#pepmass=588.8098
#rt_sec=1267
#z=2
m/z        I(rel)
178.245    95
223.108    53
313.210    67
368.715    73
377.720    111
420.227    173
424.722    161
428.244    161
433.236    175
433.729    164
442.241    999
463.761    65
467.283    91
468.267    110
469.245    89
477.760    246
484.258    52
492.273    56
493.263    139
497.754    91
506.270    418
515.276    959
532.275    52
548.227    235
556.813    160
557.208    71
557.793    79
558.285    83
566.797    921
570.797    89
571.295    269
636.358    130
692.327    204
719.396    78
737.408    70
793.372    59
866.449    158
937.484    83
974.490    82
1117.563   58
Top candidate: RRATPATEAGF
Assignment confidence: firm, 99%
Alternatives: none
PTMs: none | Formula: C50H81N17O16 | Error: +0.3 ppm | Intensity explained: 46% | Backbone bonds with an ion: 7 of 10 | Source protein: Sterol regulatory element-binding protein 2 (SREBF2, Q12772) | Position in protein: 645-655 | Protein's organism: Homo sapiens | Precursor neutral mass: 1175.605 Da | Stretches of unproven order: P5-T7
Fragment matches: 223.108 y2, 313.210 b2, 368.715 b7-H2O++, 377.720 b7++, 433.236 b8-H2O++, 433.729 b8-NH3++, 442.241 b8++, 467.283 b4-H2O, 468.267 b4-NH3, 469.245 b9-NH3++, 477.760 b9++, 497.754 b10-NH3++, 506.270 b10++, 636.358 b6-NH3, 692.327 y7, 737.408 b7-NH3, 793.372 y8, 866.449 b8-NH3, 937.484 b9-NH3

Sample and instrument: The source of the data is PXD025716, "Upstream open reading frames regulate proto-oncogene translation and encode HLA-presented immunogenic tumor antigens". The specimen is from Homo sapiens. The sample: material: CD34-enriched hematopoietic progenitor cells from mobilized blood; clinical group: benign (no hematological malignancy); extract: HLA class I peptides (W6/32 immunoaffinity); method: nano-LC-MS/MS, Orbitrap Fusion Lumos, CID, positive. The peptides were not produced by a protease digestion step. Which fragmentation method? CID.